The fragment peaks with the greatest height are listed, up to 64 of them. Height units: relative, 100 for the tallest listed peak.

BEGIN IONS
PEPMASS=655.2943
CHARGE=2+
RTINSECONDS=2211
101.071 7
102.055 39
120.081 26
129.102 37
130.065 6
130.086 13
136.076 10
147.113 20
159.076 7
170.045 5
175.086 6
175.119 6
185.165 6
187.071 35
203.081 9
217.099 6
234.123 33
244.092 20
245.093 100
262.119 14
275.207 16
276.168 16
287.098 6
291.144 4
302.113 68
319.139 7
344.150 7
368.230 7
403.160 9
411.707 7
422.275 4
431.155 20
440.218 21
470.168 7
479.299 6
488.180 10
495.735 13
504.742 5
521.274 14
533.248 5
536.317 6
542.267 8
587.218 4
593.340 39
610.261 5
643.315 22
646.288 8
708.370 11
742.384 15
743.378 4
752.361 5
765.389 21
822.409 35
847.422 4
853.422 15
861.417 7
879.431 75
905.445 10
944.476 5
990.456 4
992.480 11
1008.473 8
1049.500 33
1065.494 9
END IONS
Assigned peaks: 147.113 -> y1; 275.207 -> y2; 422.275 -> y3; 479.299 -> y4; 536.317 -> y5; 593.340 -> y6; 708.370 -> y7; 765.389 -> y8; 822.409 -> y9; 411.707 -> y9++; 879.431 -> y10; 440.218 -> y10++; 1008.473 -> y11; 504.742 -> y11++; 1065.494 -> y12; 533.248 -> y12++; 245.093 -> b2; 302.113 -> b3; 431.155 -> b4; 488.180 -> b5; 129.102 -> y1-H2O; 130.086 -> y1-NH3; 861.417 -> y10-H2O; 990.456 -> y11-H2O; 495.735 -> y11-H2O++; 470.168 -> b5-H2O; 217.099 -> a2; 403.160 -> a4; 646.288 -> precursor-H2O++; 159.076 -> int(GE-CO); 187.071 -> int(GE); 244.092 -> int(GEG); 262.119 -> int(GGF); 276.168 -> int(FK); 287.098 -> int(GGGD); 319.139 -> int(GGGF); 102.055 -> imm E; 120.081 -> imm F
Best candidate: FN[-17.0265]GEGGGDGGGFKK (confidence 75%)

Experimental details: Organism(s): Drosophila melanogaster. Proteins were digested with trypsin. Precursors were fragmented using HCD; instrument: Q Exactive.